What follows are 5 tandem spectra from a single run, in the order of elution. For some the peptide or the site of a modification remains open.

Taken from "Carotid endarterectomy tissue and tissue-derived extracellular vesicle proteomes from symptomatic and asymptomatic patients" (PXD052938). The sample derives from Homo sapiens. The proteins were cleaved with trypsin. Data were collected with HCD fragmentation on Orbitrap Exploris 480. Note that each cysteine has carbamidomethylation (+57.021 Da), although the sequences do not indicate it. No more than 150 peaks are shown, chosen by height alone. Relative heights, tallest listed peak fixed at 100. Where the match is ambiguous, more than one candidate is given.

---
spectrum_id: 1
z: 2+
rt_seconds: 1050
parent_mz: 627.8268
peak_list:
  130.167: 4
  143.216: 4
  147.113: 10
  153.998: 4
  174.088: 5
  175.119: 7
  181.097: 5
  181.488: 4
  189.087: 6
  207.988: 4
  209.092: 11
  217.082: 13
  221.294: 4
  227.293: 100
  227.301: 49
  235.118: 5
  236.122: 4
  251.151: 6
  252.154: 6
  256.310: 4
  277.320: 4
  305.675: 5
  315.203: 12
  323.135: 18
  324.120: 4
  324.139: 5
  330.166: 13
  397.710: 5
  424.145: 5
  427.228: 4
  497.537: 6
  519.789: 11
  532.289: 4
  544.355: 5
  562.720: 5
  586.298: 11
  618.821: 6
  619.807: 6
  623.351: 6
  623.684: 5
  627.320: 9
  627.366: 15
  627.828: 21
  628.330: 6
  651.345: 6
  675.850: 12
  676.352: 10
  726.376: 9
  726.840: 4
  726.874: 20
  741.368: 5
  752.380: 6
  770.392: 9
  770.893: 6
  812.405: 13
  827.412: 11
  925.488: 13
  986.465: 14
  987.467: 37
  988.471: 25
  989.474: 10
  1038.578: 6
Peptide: SEILAHW[+15.9949]SPAK
Match confidence: moderate
Identified fragments: 147.113 y1, 189.087 a2, 217.082 b2, 315.203 y3, 330.166 b3, 519.789 y9^2, 586.298 y5-H2O, 618.821 precursor-H2O^2, 623.351 a6, 627.828 precursor^2, 628.330 precursor^2 isotope, 651.345 b6, 741.368 y6, 812.405 y7, 925.488 y8, 1038.578 y9

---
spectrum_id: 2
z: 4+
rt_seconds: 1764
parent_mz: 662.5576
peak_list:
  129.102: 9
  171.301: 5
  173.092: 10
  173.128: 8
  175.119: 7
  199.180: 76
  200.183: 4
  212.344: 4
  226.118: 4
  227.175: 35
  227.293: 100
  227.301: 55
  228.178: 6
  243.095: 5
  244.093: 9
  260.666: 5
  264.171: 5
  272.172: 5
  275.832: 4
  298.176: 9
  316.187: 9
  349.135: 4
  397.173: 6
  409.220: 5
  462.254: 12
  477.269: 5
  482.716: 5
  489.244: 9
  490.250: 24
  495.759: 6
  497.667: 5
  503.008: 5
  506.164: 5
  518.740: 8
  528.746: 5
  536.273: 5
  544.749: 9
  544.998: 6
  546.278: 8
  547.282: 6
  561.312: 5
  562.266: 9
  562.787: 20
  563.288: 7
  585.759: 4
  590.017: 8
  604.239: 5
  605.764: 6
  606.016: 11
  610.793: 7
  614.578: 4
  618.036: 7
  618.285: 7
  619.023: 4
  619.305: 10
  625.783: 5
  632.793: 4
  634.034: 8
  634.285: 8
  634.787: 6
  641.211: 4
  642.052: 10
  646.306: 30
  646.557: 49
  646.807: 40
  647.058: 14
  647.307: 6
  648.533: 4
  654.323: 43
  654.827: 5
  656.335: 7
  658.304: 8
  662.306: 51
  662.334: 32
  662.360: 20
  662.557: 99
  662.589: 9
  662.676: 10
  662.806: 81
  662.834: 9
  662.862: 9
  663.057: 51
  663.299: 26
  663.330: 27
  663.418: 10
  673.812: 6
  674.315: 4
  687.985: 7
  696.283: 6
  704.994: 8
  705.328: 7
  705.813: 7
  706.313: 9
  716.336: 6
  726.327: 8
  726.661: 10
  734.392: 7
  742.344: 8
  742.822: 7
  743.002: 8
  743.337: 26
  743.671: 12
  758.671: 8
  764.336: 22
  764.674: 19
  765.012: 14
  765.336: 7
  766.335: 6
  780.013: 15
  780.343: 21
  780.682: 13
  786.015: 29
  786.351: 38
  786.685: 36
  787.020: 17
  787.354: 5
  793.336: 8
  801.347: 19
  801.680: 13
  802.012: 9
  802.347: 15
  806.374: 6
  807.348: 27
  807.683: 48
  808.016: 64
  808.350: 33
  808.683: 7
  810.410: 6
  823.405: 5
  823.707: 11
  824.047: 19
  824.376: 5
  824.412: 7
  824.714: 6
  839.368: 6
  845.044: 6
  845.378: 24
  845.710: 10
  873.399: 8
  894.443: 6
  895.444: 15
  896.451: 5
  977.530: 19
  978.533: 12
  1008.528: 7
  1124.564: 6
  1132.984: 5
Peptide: not identified

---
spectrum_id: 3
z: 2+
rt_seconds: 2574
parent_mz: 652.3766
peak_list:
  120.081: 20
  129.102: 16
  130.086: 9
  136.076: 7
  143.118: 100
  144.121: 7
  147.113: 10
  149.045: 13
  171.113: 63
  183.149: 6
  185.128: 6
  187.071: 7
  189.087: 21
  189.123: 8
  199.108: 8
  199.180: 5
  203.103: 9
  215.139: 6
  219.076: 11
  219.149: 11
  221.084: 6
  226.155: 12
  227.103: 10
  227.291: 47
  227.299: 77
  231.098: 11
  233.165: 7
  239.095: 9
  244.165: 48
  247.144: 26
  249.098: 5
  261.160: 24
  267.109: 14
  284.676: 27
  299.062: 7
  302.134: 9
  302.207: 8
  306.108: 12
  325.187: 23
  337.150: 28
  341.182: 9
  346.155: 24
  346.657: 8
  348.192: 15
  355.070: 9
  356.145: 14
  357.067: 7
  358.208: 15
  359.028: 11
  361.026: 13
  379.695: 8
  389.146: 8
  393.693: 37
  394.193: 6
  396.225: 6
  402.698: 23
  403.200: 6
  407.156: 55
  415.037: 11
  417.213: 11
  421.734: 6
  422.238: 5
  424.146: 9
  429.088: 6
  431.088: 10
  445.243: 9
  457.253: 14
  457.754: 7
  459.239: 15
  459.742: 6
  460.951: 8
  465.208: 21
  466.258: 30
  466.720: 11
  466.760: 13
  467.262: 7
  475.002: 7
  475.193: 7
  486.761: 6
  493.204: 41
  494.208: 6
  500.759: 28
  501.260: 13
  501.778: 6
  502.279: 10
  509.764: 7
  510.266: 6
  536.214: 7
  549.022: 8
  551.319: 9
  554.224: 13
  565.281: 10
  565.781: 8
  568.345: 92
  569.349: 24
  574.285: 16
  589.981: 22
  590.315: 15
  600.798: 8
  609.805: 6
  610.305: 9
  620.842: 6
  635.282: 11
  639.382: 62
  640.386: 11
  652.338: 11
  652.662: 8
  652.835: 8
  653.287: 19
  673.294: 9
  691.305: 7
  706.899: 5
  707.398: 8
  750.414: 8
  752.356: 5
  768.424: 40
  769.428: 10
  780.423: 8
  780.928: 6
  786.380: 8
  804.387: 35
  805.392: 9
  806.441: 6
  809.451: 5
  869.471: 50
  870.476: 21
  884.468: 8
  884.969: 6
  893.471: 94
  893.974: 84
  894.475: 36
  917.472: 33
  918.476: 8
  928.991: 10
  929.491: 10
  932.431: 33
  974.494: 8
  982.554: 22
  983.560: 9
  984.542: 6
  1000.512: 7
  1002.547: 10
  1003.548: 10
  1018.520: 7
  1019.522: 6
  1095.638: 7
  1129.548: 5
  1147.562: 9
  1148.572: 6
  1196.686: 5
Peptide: not identified

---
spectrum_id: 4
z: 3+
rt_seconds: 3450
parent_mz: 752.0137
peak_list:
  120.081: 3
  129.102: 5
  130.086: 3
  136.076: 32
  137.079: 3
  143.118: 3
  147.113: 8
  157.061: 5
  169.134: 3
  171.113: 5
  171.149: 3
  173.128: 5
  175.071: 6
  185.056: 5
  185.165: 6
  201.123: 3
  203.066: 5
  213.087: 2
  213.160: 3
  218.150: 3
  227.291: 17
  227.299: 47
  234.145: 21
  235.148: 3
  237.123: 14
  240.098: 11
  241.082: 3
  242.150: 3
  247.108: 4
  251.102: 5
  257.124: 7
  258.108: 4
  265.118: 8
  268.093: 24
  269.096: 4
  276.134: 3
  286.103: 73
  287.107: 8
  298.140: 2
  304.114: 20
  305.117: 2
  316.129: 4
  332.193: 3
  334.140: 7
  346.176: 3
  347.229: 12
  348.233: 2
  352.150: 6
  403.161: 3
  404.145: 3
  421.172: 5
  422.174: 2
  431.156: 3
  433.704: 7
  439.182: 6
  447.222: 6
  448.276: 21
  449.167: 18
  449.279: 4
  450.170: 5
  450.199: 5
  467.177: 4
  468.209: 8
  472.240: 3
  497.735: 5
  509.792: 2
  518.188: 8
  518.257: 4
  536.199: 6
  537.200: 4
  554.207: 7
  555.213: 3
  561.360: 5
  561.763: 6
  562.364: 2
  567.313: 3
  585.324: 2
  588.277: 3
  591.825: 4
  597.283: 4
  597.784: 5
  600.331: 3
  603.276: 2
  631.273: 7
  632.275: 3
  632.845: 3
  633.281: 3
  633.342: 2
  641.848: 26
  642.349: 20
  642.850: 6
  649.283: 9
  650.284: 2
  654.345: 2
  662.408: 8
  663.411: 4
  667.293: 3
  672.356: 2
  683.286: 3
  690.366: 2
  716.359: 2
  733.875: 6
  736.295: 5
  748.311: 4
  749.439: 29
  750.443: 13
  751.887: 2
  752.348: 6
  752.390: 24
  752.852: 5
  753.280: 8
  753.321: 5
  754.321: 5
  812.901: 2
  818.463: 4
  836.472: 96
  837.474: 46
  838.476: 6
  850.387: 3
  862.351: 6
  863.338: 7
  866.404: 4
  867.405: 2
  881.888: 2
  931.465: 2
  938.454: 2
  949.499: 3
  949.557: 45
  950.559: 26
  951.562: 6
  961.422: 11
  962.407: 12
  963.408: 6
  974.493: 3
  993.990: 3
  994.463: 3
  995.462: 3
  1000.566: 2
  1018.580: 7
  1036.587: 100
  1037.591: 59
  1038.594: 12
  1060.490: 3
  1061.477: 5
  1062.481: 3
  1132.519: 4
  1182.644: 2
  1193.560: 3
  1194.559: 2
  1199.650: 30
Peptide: QFYDQALQQAVVDDDAN[+0.9840]NAK
Match confidence: moderate
Lower-ranked matches: QFYDQALQQAVVDDDANN[+0.9840]AK - very low
Identified fragments under the best match: 120.081 imm(F), 129.102 y1-H2O, 130.086 y1-NH3, 136.076 imm(Y), 137.079 imm(Y) isotope, 147.113 y1, 201.123 y2-NH3, 218.150 y2, 276.134 b2, 332.193 y3, 447.222 y4, 518.257 y5, 633.281 y6, 736.295 b6-NH3, 748.311 y7, 863.338 y8, 866.404 b7, 867.405 b7 isotope, 962.407 y9, 963.408 y9 isotope, 994.463 b8, 995.462 b8 isotope, 1061.477 y10, 1062.481 y10 isotope, 1132.519 y11, 1193.560 b10, 1194.559 b10 isotope

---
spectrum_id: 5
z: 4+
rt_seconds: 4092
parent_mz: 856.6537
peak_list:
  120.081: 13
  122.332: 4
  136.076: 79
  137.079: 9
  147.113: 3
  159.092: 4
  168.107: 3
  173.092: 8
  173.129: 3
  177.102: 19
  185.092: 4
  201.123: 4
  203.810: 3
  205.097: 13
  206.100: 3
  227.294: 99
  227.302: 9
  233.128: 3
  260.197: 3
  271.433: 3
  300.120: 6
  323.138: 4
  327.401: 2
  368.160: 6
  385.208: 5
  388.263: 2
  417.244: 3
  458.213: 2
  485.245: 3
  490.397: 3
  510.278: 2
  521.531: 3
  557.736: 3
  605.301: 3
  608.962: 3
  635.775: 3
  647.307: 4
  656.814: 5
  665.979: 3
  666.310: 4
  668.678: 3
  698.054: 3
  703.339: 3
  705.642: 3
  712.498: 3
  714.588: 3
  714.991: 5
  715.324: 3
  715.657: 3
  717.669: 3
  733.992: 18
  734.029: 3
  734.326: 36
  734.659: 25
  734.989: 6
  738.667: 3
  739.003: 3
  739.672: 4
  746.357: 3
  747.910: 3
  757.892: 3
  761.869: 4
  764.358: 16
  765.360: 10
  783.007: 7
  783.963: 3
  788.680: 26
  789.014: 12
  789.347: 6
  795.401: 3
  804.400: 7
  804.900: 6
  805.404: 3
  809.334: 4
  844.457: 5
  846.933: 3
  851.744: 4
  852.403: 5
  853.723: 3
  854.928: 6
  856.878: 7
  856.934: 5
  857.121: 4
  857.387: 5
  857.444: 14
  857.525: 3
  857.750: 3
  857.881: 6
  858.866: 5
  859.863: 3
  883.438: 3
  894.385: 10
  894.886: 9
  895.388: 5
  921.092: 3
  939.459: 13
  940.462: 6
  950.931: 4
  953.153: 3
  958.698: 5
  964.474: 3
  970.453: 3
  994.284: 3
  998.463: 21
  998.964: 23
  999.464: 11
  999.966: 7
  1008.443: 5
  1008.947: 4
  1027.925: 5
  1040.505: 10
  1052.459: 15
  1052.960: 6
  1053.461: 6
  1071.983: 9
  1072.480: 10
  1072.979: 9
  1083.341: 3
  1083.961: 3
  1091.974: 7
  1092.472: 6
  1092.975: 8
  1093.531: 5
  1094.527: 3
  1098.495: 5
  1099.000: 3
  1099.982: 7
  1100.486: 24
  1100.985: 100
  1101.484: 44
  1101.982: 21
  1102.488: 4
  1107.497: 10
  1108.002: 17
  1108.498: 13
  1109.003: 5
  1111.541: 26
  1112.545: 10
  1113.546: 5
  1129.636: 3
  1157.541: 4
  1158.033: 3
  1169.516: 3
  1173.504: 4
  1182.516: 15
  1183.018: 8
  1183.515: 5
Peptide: AGVLAGHDN[+0.9840]RVSCLGVTDDGM[+15.9949]AVATGSWDSFLK
Match confidence: moderate
Identified fragments: 120.081 imm(F), 147.113 y1, 159.092 imm(W), 260.197 y2, 665.979 b20^3, 666.310 b20^3 isotope, 714.991 b21^3, 715.324 b21^3 isotope, 715.657 b21^3 2nd isotope, 738.667 b22^3, 739.003 b22^3 isotope, 746.357 b15-NH3^2, 795.401 y6, 804.400 b16^2, 804.900 b16^2 isotope, 805.404 b16^2 2nd isotope, 852.403 precursor-NH3^4, 854.928 b17^2, 939.459 y8, 940.462 y8 isotope, 998.463 b20^2, 998.964 b20^2 isotope, 999.464 b20^2 2nd isotope, 999.966 b20^2 3rd isotope, 1040.505 y9, 1071.983 b21^2, 1072.480 b21^2 isotope, 1072.979 b21^2 2nd isotope, 1093.531 y10-H2O, 1094.527 y10-H2O isotope, 1098.495 b22-H2O^2, 1099.000 b22-H2O^2 isotope, 1107.497 b22^2, 1108.002 b22^2 isotope, 1108.498 b22^2 2nd isotope, 1109.003 b22^2 3rd isotope, 1111.541 y10, 1112.545 y10 isotope, 1113.546 y10 2nd isotope